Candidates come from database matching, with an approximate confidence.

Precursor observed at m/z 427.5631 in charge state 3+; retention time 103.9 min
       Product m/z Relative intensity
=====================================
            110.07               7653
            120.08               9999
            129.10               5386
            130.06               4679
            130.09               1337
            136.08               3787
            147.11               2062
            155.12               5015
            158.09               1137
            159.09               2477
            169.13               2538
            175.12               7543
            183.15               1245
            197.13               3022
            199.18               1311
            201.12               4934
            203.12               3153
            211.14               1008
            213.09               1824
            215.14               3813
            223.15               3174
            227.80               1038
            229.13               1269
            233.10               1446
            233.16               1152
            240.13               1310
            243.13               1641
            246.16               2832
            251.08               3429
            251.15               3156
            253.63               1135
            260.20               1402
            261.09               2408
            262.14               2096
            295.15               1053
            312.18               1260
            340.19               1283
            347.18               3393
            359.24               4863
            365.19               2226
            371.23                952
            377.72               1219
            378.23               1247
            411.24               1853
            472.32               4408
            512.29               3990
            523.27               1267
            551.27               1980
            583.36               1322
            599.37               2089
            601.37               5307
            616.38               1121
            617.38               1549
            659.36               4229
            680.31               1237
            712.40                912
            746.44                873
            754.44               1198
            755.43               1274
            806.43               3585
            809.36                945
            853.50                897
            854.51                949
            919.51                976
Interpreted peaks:
| m/z | ion |
|---|---|
| 175.12 | y1 |
| 246.16 | y2 |
| 359.24 | y3 |
| 472.32 | y4 |
| 601.37 | y5 |
| 251.15 | b2 |
| 365.19 | b3 |
| 551.27 | b4 |
| 680.31 | b5 |
| 809.36 | b6 |
| 158.09 | y1-17 |
| 229.13 | y2-17 |
| 583.36 | y5-18 |
| 712.40 | y6-18 |
| 347.18 | b3-18 |
| 223.15 | a2 |
| 523.27 | a4 |
| 110.07 | immonium H |
| 159.09 | immonium W |
Best candidate: HINWEELLAR [firm]
Modified residues: none
Molecular formula: C58H89N17O16
Calculated mass: 1279.6673 Da
Intensity explained: 35%
Bonds covered: 8 of 9
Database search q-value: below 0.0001
Protein match: Ribosomal protein S6 kinase beta-1 (Rps6kb1, Q8BSK8)
Location: 354-363
Protein's organism: Mus musculus

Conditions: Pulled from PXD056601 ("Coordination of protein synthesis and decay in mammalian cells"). Sample organism: Mus musculus. Peptides were produced with trypsin as the protease. The instrument was Orbitrap Exploris 480, and the fragmentation method was HCD.